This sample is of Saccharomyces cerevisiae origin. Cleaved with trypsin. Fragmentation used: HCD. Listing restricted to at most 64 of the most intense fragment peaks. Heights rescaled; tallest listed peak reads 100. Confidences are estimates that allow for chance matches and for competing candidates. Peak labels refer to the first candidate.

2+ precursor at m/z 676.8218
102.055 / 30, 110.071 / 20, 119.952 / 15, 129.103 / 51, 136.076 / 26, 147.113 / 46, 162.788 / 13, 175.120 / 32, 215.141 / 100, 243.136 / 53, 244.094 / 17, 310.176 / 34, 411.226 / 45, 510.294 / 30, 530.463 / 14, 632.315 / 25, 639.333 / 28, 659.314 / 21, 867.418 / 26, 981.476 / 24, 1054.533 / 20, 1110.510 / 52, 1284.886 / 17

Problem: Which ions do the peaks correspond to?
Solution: {"147.113": "y1", "310.176": "y2", "411.226": "y3", "510.294": "y4", "639.333": "y5", "867.418": "y7", "981.476": "y8", "1110.510": "y9", "243.136": "b2", "129.103": "y1-H2O", "215.141": "a2", "244.094": "internal EN", "102.055": "E immonium", "136.076": "Y immonium"}

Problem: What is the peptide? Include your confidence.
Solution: LEENNNEVTYK - almost certain

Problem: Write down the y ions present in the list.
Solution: y1, y2, y3, y4, y5, y7, y8 and y9.

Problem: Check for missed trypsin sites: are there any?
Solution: None present.